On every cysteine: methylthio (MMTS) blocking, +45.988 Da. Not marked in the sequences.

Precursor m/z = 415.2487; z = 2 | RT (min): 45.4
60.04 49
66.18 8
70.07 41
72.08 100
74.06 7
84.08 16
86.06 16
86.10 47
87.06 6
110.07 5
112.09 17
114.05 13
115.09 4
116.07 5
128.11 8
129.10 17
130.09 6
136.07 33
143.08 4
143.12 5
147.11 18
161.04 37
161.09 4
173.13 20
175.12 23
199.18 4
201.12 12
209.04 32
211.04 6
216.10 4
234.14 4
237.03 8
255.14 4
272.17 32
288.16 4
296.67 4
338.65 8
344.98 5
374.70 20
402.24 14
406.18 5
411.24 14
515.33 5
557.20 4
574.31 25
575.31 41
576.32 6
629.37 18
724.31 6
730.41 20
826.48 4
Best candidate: VTNIINR [confident]
Modifications: none; Formula: C35H64N12O11; Monoisotopic mass: 828.4818 Da; Precursor mass error: +1.3 ppm; Share of listed intensity explained: 35%; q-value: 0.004; Measured neutral mass: 828.483 Da; Order taken from the database: I5-N6
Identified fragments:
  175.12 y1
  402.24 y3
  515.33 y4
  629.37 y5
  730.41 y6
  201.12 b2
  173.13 a2
  72.08 V immonium
  74.06 T immonium
  86.10 L/I immonium
  87.06 N immonium
  112.09 R-NH3 immonium

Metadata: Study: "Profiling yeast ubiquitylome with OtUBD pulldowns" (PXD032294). This one is from Saccharomyces cerevisiae. Conditions of this sample: material: whole cell lysate, affinity pulldown eluate; medium: YPD; time: mid-exponential phase. The peptides result from digestion with trypsin. Instrument | Q Exactive.